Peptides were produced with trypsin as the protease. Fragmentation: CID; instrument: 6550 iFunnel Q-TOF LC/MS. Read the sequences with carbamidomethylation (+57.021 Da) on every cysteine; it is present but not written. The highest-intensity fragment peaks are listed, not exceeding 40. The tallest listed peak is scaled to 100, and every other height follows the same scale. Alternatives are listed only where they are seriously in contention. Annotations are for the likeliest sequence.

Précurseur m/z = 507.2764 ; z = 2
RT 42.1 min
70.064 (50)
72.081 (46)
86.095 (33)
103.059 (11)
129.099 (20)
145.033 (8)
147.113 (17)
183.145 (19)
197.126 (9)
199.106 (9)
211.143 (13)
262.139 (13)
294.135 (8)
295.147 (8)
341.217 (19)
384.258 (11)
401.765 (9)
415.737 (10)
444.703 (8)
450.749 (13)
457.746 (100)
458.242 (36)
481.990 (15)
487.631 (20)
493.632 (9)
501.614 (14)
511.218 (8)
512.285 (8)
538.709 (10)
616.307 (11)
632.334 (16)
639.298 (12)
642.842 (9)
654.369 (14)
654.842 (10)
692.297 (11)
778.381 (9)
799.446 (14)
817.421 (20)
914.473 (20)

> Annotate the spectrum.
  147.113 y1 +K
  262.139 y2 +D
  817.421 y7
  914.473 y8 +P
  457.746 y8++
  197.126 b2 +VP
  211.143 internal PI
  70.064 immonium P
  72.081 immonium V
  86.095 immonium L/I

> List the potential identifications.
1. VPIDDVIDK	0.90

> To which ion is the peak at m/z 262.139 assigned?
m/z 262.139 is due to y2, that is, the last 2 residues (DK), charge 1+.